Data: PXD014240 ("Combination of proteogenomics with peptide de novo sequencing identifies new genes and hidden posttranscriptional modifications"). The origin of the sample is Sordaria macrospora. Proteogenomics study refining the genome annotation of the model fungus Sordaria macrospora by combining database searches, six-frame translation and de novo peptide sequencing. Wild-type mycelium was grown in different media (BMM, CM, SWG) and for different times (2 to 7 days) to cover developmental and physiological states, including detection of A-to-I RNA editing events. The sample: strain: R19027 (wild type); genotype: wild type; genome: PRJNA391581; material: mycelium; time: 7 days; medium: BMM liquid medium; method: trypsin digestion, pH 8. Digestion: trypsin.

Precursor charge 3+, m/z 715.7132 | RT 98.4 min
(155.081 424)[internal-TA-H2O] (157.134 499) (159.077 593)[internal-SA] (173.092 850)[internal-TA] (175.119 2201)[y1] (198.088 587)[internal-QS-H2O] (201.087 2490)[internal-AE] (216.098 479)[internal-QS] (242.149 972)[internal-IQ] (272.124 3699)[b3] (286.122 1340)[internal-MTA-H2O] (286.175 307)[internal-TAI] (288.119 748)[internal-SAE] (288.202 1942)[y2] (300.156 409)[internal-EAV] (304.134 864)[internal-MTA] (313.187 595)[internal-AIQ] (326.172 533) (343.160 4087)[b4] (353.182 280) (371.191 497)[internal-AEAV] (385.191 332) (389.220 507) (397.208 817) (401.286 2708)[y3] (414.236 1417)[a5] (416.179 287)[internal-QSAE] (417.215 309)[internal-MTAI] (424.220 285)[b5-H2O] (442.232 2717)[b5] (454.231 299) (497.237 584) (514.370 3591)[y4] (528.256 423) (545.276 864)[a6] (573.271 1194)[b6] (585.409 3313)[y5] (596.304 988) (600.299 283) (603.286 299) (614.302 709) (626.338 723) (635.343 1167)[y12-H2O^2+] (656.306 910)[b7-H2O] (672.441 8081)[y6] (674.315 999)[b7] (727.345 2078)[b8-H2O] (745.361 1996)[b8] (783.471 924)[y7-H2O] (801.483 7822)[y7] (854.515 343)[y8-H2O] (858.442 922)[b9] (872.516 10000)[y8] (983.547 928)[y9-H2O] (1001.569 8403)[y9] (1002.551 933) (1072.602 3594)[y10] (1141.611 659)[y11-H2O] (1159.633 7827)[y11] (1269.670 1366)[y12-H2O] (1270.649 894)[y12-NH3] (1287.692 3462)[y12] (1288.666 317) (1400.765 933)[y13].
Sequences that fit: {"AAEAVMTAIQSAEAESALLLR": "99%"}
Mods: none
Elemental formula: C91H157N25O32S
Monoisotopic mass: 2144.1147 Da
Mass error: +1.4 ppm
Intensity explained: 92%
Bonds covered: 18 of 20
Protein's organism: Sordaria macrospora
Stretches of unproven order: A1-E3